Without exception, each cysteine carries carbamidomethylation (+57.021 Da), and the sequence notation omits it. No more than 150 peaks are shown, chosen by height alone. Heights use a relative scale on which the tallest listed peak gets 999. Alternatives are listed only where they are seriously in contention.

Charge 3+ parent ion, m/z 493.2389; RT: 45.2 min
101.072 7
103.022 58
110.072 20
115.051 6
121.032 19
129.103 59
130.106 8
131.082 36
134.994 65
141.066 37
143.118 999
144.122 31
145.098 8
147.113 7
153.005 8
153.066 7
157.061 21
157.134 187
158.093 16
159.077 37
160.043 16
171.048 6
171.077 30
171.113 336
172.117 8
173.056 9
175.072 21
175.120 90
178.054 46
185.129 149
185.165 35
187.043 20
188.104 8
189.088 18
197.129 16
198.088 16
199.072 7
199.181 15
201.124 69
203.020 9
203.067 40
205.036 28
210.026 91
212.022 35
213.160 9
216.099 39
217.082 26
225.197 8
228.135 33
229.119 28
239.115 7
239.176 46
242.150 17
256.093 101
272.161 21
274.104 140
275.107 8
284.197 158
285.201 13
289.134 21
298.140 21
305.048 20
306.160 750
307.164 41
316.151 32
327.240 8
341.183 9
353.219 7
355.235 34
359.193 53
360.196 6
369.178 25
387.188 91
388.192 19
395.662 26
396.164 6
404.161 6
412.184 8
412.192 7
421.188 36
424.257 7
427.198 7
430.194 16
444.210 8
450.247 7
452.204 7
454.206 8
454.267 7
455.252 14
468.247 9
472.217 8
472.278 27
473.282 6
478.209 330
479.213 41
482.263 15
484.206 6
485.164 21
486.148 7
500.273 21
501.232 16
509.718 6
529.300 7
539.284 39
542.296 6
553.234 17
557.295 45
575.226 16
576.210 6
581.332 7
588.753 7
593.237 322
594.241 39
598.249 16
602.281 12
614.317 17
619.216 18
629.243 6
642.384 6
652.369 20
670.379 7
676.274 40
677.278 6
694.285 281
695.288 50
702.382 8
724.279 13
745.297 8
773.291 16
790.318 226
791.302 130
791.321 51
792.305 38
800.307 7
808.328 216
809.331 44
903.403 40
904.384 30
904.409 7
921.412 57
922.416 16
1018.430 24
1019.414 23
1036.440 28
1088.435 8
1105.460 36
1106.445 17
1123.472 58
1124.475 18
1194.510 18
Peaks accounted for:
175.12 → y1
306.16 → y2
421.19 → y3
478.21 → y4
593.24 → y5
694.29 → y6
808.33 → y7
921.41 → y8
1036.44 → y9
1123.47 → y10
1194.51 → y11
171.11 → b2
284.20 → b3
355.24 → b4
557.30 → b6
670.38 → b7
158.09 → y1-NH3
289.13 → y2-NH3
404.16 → y3-NH3
575.23 → y5-H2O
576.21 → y5-NH3
676.27 → y6-H2O
790.32 → y7-H2O
791.30 → y7-NH3
395.66 → y7-H2O++
903.40 → y8-H2O
904.38 → y8-NH3
452.20 → y8-H2O++
1018.43 → y9-H2O
1019.41 → y9-NH3
509.72 → y9-H2O++
1105.46 → y10-H2O
1106.45 → y10-NH3
553.23 → y10-H2O++
588.75 → y11-H2O++
424.26 → b5-H2O
539.28 → b6-H2O
652.37 → b7-H2O
143.12 → a2
327.24 → a4
529.30 → a6
642.38 → a7
131.08 → int AS-CO
141.07 → int AS-H2O
157.13 → int LA-CO
159.08 → int AS
173.06 → int DG
175.07 → int SD-CO
185.13 → int LA
188.10 → int NT-CO
189.09 → int TD-CO
198.09 → int NT-H2O
199.07 → int TD-H2O
201.12 → int DL-CO
203.07 → int SD
216.10 → int NT
217.08 → int TD
228.14 → int LN
229.12 → int DL
256.09 → int ASD-H2O
272.16 → int LAS
274.10 → int ASD
298.14 → int SDL-H2O
316.15 → int SDL
387.19 → int LASD
430.19 → int SDLN
444.21 → int DLNT
144.12 → a2 isotope
172.12 → b2 isotope
275.11 → int ASD isotope
285.20 → b3 isotope
307.16 → y2 isotope
388.19 → int LASD isotope
396.16 → y7-H2O++ isotope
479.21 → y4 isotope
594.24 → y5 isotope
677.28 → y6-H2O isotope
695.29 → y6 isotope
791.32 → y7-H2O isotope
792.31 → y7-NH3 isotope
809.33 → y7 isotope
904.41 → y8-H2O isotope
922.42 → y8 isotope
1124.48 → y10 isotope
Candidate: GLLASDLNTDGDMR
Est. probability: 99%
Modifications: none
Molecular formula: C59H100N18O24S
Calculated mass: 1476.6879 Da
Backbone bonds with an ion: 12 of 13
Protein: Transcriptional repressor p66-alpha (GATAD2A, Q86YP4)
Position in protein: 34-47
Observed mass: 1476.695 Da

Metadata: The sample material stems from Homo sapiens. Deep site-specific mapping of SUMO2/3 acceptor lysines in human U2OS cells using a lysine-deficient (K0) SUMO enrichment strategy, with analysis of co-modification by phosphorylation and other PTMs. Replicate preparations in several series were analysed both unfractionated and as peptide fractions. Sample details: strain: U2OS; material: cells; method: Q Exactive HF; fraction: F1. Enzymatic digestion was performed using trypsin. Tandem mass spectra were obtained by HCD.